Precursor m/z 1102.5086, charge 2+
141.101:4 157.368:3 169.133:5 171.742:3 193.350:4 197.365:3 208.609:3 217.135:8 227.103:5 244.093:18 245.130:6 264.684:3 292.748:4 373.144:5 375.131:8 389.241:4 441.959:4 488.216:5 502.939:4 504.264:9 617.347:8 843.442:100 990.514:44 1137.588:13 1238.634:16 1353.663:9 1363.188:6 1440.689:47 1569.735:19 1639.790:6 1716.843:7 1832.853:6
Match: IMQDFESDTFFPEIDLEK
How sure: 0.99
Calculated mass: 2203.0031 Da
Error: -0.2 ppm
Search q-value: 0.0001
Protein's organism: Homo sapiens
Neutral mass: 2203.003 Da
Residues whose order the peaks leave open: I1-M2, Q3-D4, P12-E13, L16-K18
Annotated peaks: {"y3": 389.241, "y4": 504.264, "y5": 617.347, "y7": 843.442, "y8": 990.514, "y9": 1137.588, "y10": 1238.634, "y11": 1353.663, "y12": 1440.689, "y13": 1569.735, "b2": 245.130, "b4": 488.216, "a2": 217.135, "int(PE)": 227.103, "int(QD)": 244.093, "int(MQD)": 375.131}

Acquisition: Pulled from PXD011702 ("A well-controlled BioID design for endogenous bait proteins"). Taxon: Homo sapiens. Recorded for this sample: strain: HCT116; material: cells; treatment: doxorubicin and biotin; dose: doxorubicin 1 µM; biotin 50 µM; time: 24 h; medium: McCoy's 5A with dialyzed FBS; extract: streptavidin enrichment of biotinylated proteins. The sample was digested using trypsin. Instrument for these spectra: Q Exactive. Fragments with a clear isotope pattern were recalculated as singly charged ions.